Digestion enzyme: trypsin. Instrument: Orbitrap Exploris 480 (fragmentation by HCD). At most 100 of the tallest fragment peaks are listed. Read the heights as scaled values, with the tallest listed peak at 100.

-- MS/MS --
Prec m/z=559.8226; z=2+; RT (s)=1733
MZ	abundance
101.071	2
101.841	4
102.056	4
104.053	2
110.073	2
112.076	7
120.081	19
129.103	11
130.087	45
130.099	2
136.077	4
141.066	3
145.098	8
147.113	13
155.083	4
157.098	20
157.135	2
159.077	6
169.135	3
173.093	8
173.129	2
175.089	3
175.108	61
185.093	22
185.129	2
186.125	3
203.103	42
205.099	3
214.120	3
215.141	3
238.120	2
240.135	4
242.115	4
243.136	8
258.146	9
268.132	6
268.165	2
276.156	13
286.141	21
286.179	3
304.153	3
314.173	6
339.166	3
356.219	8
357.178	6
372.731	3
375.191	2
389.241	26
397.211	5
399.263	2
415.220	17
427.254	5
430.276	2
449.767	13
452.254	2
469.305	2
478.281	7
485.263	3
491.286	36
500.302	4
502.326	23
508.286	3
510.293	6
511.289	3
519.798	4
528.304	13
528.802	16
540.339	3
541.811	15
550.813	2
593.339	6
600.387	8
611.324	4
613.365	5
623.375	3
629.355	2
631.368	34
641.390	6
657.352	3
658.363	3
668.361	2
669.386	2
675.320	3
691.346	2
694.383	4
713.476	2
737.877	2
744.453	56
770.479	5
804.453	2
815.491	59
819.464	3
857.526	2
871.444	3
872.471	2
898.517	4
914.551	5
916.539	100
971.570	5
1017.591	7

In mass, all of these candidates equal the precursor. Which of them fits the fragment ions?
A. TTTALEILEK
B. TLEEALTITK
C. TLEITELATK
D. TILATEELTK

Choose A, TTTALEILEK. Matching b and y ions: 13 for A, 4 for B, 3 for C and 6 for D.

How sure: almost certain, 99%
Annotation: 102.056 (imm(E)); 129.103 (y1-H2O); 130.087 (y1-NH3); 145.098 (internal TA-CO); 147.113 (y1); 155.083 (internal TA-H2O); 157.135 (internal AL-CO); 173.093 (internal TA); 175.108 (a2); 185.093 (b2-H2O); 185.129 (internal AL); 203.103 (b2); 215.141 (internal LE-CO); 243.136 (internal LE); 258.146 (y2-H2O); 268.165 (internal TAL-H2O); 276.156 (y2); 286.141 (b3-H2O); 286.179 (internal TAL); 304.153 (b3); 314.173 (internal ALE); 356.219 (internal LEI); 357.178 (b4-H2O); 372.731 (y6++); 375.191 (b4); 389.241 (y3); 415.220 (internal TALE); 427.254 (internal ALEI); 449.767 (y8-H2O++); 469.305 (internal LEIL); 485.263 (internal EILE); 502.326 (y4); 550.813 (parent-H2O++); 631.368 (y5); 744.453 (y6); 815.491 (y7); 916.539 (y8); 1017.591 (y9)